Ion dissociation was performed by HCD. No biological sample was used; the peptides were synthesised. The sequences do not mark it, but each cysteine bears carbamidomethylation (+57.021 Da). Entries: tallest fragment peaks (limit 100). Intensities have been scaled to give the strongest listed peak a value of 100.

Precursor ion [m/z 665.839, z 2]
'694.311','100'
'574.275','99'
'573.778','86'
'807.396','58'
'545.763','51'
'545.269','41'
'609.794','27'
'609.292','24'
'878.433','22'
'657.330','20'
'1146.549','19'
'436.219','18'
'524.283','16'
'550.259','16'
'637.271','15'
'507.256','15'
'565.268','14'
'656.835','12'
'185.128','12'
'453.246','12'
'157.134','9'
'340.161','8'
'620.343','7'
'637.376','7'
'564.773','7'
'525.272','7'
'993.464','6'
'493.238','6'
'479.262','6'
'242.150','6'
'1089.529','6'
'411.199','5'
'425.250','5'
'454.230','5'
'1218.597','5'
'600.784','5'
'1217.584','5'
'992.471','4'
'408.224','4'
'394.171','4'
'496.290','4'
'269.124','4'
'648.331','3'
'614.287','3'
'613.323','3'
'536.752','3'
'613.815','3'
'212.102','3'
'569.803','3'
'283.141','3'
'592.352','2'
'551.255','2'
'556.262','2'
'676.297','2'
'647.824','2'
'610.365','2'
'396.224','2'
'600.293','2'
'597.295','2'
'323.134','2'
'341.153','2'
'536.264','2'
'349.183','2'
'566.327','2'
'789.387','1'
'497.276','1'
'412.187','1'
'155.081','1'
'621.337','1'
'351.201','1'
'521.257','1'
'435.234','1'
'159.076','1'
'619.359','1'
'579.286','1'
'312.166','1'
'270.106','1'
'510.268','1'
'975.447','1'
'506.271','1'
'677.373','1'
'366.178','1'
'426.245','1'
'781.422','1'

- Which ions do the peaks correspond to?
  int(GP)	155.08
a2	157.13
b2	185.13
int(PN)	212.10
b3	242.15
int(GPN)	269.12
int(PNA)	283.14
int(AGPN)	340.16
y3	349.18
int(PNAL)	396.22
a5	425.25
b5-H2O	435.23
y4	436.22
b5	453.25
y5	493.24
a6	496.29
b6-H2O	506.27
b6-NH3	507.26
b6	524.28
y12-H2O(2+)	536.26
y12-NH3(2+)	536.75
y12(2+)	545.27
y6	550.26
y13-H2O(2+)	564.77
y13-NH3(2+)	565.27
b13(2+)	569.80
y13(2+)	573.78
y13(2+) M+1	574.28
y14-H2O(2+)	600.29
y14-NH3(2+)	600.78
y14(2+)	609.29
y14(2+) M+1	609.79
b14(2+)	613.32
b7-H2O	619.36
b7-NH3	620.34
prec-H2O(2+)	656.84
prec-NH3(2+)	657.33
y8-H2O	676.30
y8	694.31
b9	781.42
y9-H2O	789.39
y9	807.40
y10	878.43
y11-NH3	975.45
y11	992.47
y12	1089.53
y13	1146.55
y14	1217.58
y14 M+1	1218.60

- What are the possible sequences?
  IAGPNALGSGGSRSS (0.99)

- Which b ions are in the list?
  b2, b3, b5, b6, b9, b13 and b14.

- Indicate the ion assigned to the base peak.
  It is y8 at m/z 694.311: the last 8 residues (GSGGSRSS), charge 1+.

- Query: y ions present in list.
  y3, y4, y5, y6, y8, y9, y10, y11, y12, y13 and y14.

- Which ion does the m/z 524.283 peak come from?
  m/z: 524.283 | Ion: b6 | Description: the first 6 residues (IAGPNA), charge 1+